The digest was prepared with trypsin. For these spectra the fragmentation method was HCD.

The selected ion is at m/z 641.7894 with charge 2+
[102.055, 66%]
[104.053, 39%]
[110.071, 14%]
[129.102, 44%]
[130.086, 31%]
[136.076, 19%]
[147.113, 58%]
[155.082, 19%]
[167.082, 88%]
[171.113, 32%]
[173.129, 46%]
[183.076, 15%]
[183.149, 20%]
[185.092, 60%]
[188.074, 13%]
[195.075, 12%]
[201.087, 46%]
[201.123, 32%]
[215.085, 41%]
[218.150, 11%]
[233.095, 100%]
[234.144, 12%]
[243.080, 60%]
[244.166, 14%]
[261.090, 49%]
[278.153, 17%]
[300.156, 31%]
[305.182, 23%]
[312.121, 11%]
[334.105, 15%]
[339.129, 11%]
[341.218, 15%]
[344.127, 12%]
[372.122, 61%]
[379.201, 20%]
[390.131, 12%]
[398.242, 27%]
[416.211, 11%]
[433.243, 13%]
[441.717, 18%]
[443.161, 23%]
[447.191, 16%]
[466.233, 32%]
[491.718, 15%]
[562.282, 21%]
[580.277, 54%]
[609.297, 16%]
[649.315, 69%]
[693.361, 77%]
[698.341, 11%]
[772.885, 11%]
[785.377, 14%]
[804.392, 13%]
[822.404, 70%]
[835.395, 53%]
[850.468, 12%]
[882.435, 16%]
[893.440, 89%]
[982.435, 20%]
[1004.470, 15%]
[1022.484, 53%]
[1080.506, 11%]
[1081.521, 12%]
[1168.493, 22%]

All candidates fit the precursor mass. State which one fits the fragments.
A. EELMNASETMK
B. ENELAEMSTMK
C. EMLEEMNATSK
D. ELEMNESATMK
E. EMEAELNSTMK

The answer is E.

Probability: 99%
Fragment ions: {"102.055": "a1", "104.053": "M immonium", "129.102": "y1-H2O", "130.086": "y1-NH3", "147.113": "y1", "183.076": "EA-H2O internal", "201.087": "EA internal", "233.095": "a2", "243.080": "b2-H2O", "261.090": "b2", "278.153": "y2", "372.122": "b3-H2O", "379.201": "y3", "390.131": "b3", "443.161": "b4-H2O", "466.233": "y4", "580.277": "y5", "693.361": "y6", "804.392": "y7-H2O", "822.404": "y7", "893.440": "y8", "1004.470": "y9-H2O", "1022.484": "y9"}